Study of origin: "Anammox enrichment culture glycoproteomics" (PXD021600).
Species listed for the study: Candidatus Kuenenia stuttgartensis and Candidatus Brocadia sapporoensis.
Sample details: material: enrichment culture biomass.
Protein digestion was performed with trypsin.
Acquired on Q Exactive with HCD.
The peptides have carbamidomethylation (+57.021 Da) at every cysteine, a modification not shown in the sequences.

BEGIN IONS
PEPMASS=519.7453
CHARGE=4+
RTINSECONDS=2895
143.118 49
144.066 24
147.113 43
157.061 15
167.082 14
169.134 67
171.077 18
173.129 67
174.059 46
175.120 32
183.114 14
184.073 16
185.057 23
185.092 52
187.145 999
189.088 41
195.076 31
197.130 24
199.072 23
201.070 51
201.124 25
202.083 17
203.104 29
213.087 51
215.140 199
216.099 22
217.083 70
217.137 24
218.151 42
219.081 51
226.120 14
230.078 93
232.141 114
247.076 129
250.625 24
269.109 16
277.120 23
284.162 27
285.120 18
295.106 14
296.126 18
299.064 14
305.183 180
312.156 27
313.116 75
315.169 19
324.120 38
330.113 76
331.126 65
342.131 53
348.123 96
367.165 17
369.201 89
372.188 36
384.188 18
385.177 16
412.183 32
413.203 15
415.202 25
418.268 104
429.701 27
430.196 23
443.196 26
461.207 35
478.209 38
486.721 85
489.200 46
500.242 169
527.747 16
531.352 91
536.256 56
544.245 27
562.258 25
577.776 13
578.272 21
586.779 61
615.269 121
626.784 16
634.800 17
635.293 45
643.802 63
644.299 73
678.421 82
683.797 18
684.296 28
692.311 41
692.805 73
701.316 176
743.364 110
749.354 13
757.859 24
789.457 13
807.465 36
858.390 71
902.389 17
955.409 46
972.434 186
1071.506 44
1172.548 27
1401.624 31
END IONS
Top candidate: TLMDTIN[+0.9840]NTVNDKDMHGR
Confidence: favoured, 70%
Close rivals: TLMDTINN[+0.9840]TVNDKDMHGR (outside chance, 30%)
These differ only in where the modification sits.
Precursor neutral mass: 2074.952 Da
Fragment assignments for the leading candidate: 173.129 is internal TV-CO, 175.120 is y1, 183.114 is internal TV-H2O, 187.145 is a2, 189.088 is internal DT-CO, 197.130 is b2-H2O, 199.072 is internal DT-H2O, 201.124 is internal TV, 202.083 is internal N[+0.9840]N-CO, 215.140 is b2, 216.099 is internal NT, 217.083 is internal DT, 219.081 is internal MD-CO, 230.078 is internal N[+0.9840]N, 232.141 is y2, 247.076 is internal MD, 250.625 is y4++, 269.109 is internal MH, 313.116 is internal N[+0.9840]NT-H2O, 315.169 is internal NTV, 330.113 is internal MDT-H2O, 331.126 is internal N[+0.9840]NT, 348.123 is internal MDT, 369.201 is y3, 372.188 is y6++, 429.701 is y7++, 430.196 is internal N[+0.9840]NTV, 443.196 is b4-H2O, 461.207 is b4, 478.209 is y8-NH3++, 486.721 is y8++, 500.242 is y4, 527.747 is y9-NH3++, 536.256 is y9++, 544.245 is b5-H2O, 562.258 is b5, 577.776 is y10-H2O++, 578.272 is y10-NH3++, 586.779 is y10++, 615.269 is y5, 634.800 is y11-H2O++, 635.293 is y11-NH3++, 643.802 is y11++, 644.299 is y11++ 13C, 692.311 is y12-H2O++, 692.805 is y12-NH3++, 701.316 is y12++, 743.364 is y6, 757.859 is y13++, 858.390 is y7, 955.409 is y8-NH3, 972.434 is y8, 1071.506 is y9, 1172.548 is y10, 1401.624 is y12